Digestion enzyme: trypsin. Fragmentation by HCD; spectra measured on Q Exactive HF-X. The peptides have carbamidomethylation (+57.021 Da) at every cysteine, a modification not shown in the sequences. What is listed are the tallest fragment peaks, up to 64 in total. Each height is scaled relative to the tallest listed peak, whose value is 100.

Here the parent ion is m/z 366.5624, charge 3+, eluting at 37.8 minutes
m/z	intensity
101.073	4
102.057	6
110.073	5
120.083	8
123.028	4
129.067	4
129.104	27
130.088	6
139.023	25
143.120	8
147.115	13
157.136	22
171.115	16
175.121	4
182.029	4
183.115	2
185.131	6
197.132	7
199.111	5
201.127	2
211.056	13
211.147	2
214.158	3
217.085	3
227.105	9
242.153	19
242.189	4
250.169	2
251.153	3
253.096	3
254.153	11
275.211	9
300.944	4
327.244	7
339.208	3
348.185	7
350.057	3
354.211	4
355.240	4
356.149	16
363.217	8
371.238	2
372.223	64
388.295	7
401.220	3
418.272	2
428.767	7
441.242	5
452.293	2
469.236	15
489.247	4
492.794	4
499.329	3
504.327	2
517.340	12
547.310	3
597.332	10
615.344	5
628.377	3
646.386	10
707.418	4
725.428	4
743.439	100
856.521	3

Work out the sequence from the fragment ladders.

Precursor m/z 366.5624, charge 3+, neutral mass 1096.665 Da.

The y series is read from the C-terminus and starts from water plus a proton (19.018):
y1 147.115: +128.097 = K
y2 275.211: +128.096 = K
y3 388.295: +113.084 = L/I
y4 517.340: +129.045 = E
y5 646.386: +129.046 = E
y6 743.439: +97.053 = P
y7 856.521: +113.082 = L/I
Last y ion to whole peptide (MH+): 241.15 = possibly L/I + Q (order not shown)

In the b series, reading runs from the N-terminus and begins at a proton (1.007):
b2 171.115: +170.108 = possibly A + V, or G + L/I (order not shown)
b3 242.153: +71.038 = A
b4 355.240: +113.087 = L/I
b5 452.293: +97.053 = P

Sequence with mass gaps: [170.108 Da]ALPEELKK. Mass does not tell L from I, so L stands for either.

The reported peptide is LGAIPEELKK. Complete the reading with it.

170.108 = LG (calculated 170.106)
Its calculated mass is 1096.649 Da, and the precursor gives 1096.665.

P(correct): 99%
Ion assignments:
y6	743.439
y6^2	372.223
y1-18	129.104
AI-28 internal	157.136
b3	242.153
b2	171.115
PEE internal	356.149
IPEE internal	469.236
y1	147.115
y4	517.340
y5	646.386
PEELK internal	597.332
PE internal	227.105
y2	275.211
a2	143.120
y6-18^2	363.217
y3	388.295
y7^2	428.767
a4	327.244
Imm-E	102.057
y1-17	130.088
AI internal	185.131
PE-28 internal	199.111
GA-28 internal	101.073
LK internal	242.189
GA internal	129.067
b4	355.240
y6-18	725.428
y9^2	492.794
y4-18	499.329
y5-18	628.377
y7	856.521
a3	214.158
GAIP internal	339.208
y4-18^2	250.169
IP internal	211.147
b5	452.293